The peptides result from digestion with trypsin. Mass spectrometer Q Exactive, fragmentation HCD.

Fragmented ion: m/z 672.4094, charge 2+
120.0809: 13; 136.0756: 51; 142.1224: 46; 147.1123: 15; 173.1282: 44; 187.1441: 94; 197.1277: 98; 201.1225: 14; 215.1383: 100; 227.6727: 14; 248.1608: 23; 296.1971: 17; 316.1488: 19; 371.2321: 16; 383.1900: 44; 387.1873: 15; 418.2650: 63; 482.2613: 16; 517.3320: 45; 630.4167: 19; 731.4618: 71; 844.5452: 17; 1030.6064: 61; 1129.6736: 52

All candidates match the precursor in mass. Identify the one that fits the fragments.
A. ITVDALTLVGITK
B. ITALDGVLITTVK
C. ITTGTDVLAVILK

The peptide is ITVDALTLVGITK (A).

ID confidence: very high
Annotated peaks: 215.1383: b2 | 197.1277: b2-H2O | 187.1441: a2 | 731.4618: y7 | 418.2650: y4 | 1030.6064: y10 | 1129.6736: y11 | 517.3320: y5 | 173.1282: TV-CO internal | 248.1608: y2 | 316.1488: TVD internal | 630.4167: y6 | 844.5452: y8 | 296.1971: b3-H2O | 482.2613: b5-H2O | 147.1123: y1 | 387.1873: TVDA internal | 201.1225: TV internal